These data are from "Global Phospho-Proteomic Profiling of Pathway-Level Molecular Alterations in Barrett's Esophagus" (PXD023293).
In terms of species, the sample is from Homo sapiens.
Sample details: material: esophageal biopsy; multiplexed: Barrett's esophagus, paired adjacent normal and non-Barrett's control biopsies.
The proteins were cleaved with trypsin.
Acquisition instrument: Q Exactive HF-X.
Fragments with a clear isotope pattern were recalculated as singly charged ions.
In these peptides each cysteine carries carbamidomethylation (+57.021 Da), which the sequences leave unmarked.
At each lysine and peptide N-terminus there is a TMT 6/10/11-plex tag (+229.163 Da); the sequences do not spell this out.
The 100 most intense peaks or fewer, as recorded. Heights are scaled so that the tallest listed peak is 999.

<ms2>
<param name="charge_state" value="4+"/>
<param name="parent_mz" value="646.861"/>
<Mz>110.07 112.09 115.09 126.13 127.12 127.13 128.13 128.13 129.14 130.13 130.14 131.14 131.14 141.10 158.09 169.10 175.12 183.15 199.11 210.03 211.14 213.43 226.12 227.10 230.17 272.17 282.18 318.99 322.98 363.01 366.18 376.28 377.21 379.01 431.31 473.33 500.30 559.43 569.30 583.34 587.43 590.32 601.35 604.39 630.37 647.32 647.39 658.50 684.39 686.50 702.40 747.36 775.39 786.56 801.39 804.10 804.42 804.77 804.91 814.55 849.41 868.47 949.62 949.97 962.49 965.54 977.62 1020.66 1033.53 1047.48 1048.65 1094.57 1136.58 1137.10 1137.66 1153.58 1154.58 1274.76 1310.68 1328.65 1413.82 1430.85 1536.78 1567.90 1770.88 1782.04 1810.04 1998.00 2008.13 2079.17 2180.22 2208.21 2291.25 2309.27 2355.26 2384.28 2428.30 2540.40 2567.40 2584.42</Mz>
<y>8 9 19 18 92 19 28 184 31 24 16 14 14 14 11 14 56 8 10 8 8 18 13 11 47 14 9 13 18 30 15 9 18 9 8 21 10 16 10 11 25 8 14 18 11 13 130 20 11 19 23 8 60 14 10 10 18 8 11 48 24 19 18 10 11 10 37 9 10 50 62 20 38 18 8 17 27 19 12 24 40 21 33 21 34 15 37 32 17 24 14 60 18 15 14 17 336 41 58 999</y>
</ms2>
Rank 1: KVQYAPERPGPQPTAETTR
Conf.: 99%
PTMs: only the fixed ones | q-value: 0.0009 | Species: Homo sapiens | Residues the ladder does not order: P6-E7, P9-Q12, P13-T14
Peak annotations: 112.09 (R-NH3 immonium); 126.13 (tag reporter); 127.12 (tag reporter); 127.13 (tag reporter); 128.13 (tag reporter); 128.13 (tag reporter); 129.14 (tag reporter); 130.13 (tag reporter); 130.14 (tag reporter); 131.14 (tag reporter); 131.14 (tag reporter); 158.09 (y1-NH3); 175.12 (y1); 230.17 (intact tag); 377.21 (y3); 559.43 (a1); 587.43 (b1); 658.50 (a2); 686.50 (b2); 775.39 (y7); 786.56 (a3); 804.10 (b18+++); 804.42 (y15++); 814.55 (b3); 949.62 (a4); 949.97 (y17++); 977.62 (b4); 1020.66 (a5); 1048.65 (b5); 1154.58 (y11); 1274.76 (b7); 1310.68 (y12); 1413.82 (b8-NH3); 1430.85 (b8); 1536.78 (y14); 1567.90 (b10-NH3); 1770.88 (y16); 1782.04 (a12); 1810.04 (b12); 1998.00 (y18); 2008.13 (b14); 2079.17 (b15); 2180.22 (a16); 2208.21 (b16); 2291.25 (b17-H2O); 2309.27 (b17); 2584.42 (precursor)